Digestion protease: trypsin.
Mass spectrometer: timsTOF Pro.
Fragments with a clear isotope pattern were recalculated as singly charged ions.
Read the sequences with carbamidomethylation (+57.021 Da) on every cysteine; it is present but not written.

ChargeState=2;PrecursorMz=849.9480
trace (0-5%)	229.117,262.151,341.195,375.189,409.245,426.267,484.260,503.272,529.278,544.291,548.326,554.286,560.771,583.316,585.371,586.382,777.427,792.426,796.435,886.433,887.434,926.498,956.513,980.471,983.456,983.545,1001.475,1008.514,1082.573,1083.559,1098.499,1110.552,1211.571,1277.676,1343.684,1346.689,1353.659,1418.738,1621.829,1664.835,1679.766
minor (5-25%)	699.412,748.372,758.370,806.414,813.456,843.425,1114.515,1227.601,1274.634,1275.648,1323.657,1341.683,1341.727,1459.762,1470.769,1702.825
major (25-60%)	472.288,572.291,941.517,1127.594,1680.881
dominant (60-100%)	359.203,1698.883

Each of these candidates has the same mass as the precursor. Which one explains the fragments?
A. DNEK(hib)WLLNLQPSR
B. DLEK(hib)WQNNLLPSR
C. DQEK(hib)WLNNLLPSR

B; DLEK(hib)WQNNLLPSR. Looking at matched b and y ions, we get 3 for A, 17 for B and 10 for C.

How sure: fairly high
Fragment annotation: 229.117 is b(2) | 262.151 is y(2) | 341.195 is y(3)-H2O | 359.203 is y(3) | 472.288 is y(4) | 529.278 is internal-K(hib)WQ | 554.286 is b(4)-H2O | 572.291 is b(4) | 585.371 is y(5) | 699.412 is y(6) | 758.370 is b(5) | 792.426 is y(12)++ | 796.435 is y(7)-NH3 | 813.456 is y(7) | 886.433 is b(6) | 941.517 is y(8) | 1114.515 is b(8) | 1127.594 is y(9) | 1227.601 is b(9) | 1323.657 is b(10)-NH3 | 1341.727 is y(10) | 1470.769 is y(11) | 1698.883 is parent